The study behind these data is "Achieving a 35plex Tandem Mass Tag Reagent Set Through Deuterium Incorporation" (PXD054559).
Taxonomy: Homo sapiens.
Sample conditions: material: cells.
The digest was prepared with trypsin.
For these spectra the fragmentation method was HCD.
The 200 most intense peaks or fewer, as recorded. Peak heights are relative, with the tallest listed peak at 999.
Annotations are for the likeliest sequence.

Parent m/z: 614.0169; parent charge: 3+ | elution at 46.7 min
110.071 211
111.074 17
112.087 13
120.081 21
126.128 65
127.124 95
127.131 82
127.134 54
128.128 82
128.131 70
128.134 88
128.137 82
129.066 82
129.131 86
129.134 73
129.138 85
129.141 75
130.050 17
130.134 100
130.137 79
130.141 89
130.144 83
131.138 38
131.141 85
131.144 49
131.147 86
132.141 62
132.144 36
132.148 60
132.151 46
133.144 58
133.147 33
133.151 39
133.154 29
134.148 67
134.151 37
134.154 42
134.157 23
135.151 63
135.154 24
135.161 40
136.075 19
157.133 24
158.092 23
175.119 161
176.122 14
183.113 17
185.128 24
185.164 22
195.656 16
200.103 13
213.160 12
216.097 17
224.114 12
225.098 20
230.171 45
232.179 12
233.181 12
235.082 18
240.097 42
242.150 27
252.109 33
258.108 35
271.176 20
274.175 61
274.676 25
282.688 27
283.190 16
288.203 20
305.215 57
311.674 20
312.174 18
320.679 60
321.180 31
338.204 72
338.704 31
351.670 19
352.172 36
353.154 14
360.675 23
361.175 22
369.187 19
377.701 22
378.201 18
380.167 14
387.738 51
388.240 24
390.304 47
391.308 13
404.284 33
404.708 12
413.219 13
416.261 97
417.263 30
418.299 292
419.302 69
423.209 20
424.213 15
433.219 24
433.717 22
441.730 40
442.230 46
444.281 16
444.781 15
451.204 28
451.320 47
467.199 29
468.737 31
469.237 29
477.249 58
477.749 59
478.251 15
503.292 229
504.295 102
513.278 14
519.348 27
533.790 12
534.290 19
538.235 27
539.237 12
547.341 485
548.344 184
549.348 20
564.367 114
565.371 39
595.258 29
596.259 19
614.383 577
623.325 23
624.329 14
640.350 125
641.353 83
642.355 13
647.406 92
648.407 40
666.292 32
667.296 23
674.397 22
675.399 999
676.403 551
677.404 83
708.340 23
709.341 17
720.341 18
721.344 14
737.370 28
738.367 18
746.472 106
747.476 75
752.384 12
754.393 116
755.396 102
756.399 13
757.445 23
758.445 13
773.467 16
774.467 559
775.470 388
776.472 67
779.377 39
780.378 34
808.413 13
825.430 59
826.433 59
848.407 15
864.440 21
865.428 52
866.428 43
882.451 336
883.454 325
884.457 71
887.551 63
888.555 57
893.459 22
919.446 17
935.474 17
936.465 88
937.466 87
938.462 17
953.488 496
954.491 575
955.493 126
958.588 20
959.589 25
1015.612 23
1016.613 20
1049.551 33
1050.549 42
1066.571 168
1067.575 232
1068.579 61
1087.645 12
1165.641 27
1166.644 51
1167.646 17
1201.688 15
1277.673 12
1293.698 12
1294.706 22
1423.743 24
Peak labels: immonium H 110.071; immonium H isotope 111.074; immonium R-NH3 112.087; tag reporter 126.128; tag reporter 127.124; tag reporter 127.131; tag reporter 127.134; tag reporter 128.128; tag reporter 128.131; tag reporter 128.134; tag reporter 128.137; int. AG 129.066; tag reporter 129.131; tag reporter 129.134; tag reporter 129.138; tag reporter 129.141; tag reporter 130.134; tag reporter 130.137; tag reporter 130.141; tag reporter 130.144; tag reporter 131.138; tag reporter 131.141; tag reporter 131.144; tag reporter 131.147; tag reporter 132.141; tag reporter 132.144; tag reporter 132.148; tag reporter 132.151; tag reporter 133.144; tag reporter 133.147; tag reporter 133.151; tag reporter 133.154; tag reporter 134.148; tag reporter 134.151; tag reporter 134.154; tag reporter 134.157; tag reporter 135.151; tag reporter 135.154; tag reporter 135.161; int. IA-CO 157.133; y1-NH3 158.092; y1 175.119; y1 isotope 176.122; int. IA 185.128; int. VI-CO 185.164; int. AGA 200.103; int. VI 213.160; int. SGA 216.097; int. NH-CO 224.114; int. HS 225.098; int. EQ-H2O 240.097; int. IAG 242.150; int. NH 252.109; int. EQ 258.108; y2-NH3 271.176; y2 288.203; cleaved tag 305.215; y6-H2O++ 311.674; y6++ 320.679; y6++ isotope 321.180; int. HSGA 353.154; y7-NH3++ 369.187; y7++ 377.701; y7++ isotope 378.201; int. GANH 380.167; a1 390.304; a1 isotope 391.308; y8-NH3++ 404.708; y8++ 413.219; y4 416.261; y4 isotope 417.263; b1 418.299; b1 isotope 419.302; y9-NH3++ 433.219; y9-NH3++ isotope 433.717; y9++ 441.730; y10-NH3++ 468.737; y10-NH3++ isotope 469.237; y10++ 477.249; y10++ isotope 477.749; y10++ 2nd isotope 478.251; y5 503.292; y5 isotope 504.295; a2 519.348; y11++ 533.790; b2 547.341; b2 isotope 548.344; b2 2nd isotope 549.348; y6-NH3 623.325; y6-NH3 isotope 624.329; y6 640.350; y6 isotope 641.353; y6 2nd isotope 642.355; a3 647.406; a3 isotope 648.407; b3 675.399; b3 isotope 676.403; b3 2nd isotope 677.404; y7-NH3 737.370; y7-NH3 isotope 738.367; a4 746.472; a4 isotope 747.476; y7 754.393; y7 isotope 755.396; y7 2nd isotope 756.399; b4-NH3 757.445; b4-NH3 isotope 758.445; b4 774.467; b4 isotope 775.470; b4 2nd isotope 776.472; y8 825.430; y8 isotope 826.433; y9-H2O 864.440; y9-NH3 865.428; y9-NH3 isotope 866.428; y9 882.451; y9 isotope 883.454; y9 2nd isotope 884.457; b5 887.551; b5 isotope 888.555; y10-H2O 935.474; y10-NH3 936.465; y10-NH3 isotope 937.466; y10-NH3 2nd isotope 938.462; y10 953.488; y10 isotope 954.491; y10 2nd isotope 955.493; b6 958.588; b7 1015.612; b7 isotope 1016.613; y11-NH3 1049.551; y11-NH3 isotope 1050.549; y11 1066.571; y12 1165.641; y13 1293.698
Peptide candidates:
  [TMTpro]-LEQVIAGANHSGAIR | very high
Modifications: a TMTpro tag on the N-terminus
Calculated monoisotopic mass: 1839.0287 Da
Mass error: +0.1 ppm
Cleavages seen: 13 of 14
Protein's organism: Homo sapiens
Neutral mass: 1839.029 Da